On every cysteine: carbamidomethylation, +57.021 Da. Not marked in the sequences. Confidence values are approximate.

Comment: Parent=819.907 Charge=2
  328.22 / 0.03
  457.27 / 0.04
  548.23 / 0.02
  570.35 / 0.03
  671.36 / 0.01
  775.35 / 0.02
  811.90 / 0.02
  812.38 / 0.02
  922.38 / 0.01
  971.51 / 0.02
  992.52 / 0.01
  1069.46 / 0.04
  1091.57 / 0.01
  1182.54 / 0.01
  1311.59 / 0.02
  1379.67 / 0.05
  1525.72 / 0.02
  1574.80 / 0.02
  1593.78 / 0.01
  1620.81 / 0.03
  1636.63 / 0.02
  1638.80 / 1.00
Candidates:
  LK(hib)EIFM(ox)QVEDER (strong, 90%)
PTMs: hydroxyisobutyrylation on K2 and oxidation on M6; Chemical formula: C71H115N17O25S; Monoisotopic mass: 1637.7971 Da; From protein: Myosin-10 (Myh10, Q61879); Position in protein: 1851-1862; Residues whose order the peaks leave open: F5-M6, E9-R12
Ions assigned:
  328.22 / 0.03 b2
  457.27 / 0.04 b3
  548.23 / 0.02 y4
  570.35 / 0.03 b4
  671.36 / 0.01 unassigned
  775.35 / 0.02 y6
  811.90 / 0.02 unassigned
  812.38 / 0.02 unassigned
  922.38 / 0.01 unassigned
  971.51 / 0.02 unassigned
  992.52 / 0.01 b7
  1069.46 / 0.04 y8
  1091.57 / 0.01 b8
  1182.54 / 0.01 y9
  1311.59 / 0.02 y10
  1379.67 / 0.05 unassigned
  1525.72 / 0.02 y11
  1574.80 / 0.02 unassigned
  1593.78 / 0.01 unassigned
  1620.81 / 0.03 unassigned
  1636.63 / 0.02 unassigned
  1638.80 / 1.00 precursor

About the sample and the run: Sample from Mus musculus. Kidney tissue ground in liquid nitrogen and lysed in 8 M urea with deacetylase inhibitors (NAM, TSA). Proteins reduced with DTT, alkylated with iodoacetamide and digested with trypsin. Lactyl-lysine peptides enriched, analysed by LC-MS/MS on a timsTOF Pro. Recorded for this sample: material: kidney. Enzyme used for proteolysis: trypsin. The data come from timsTOF Pro. Multiply charged fragments may be listed at their singly charged m/z, since the data were charge-deconvoluted.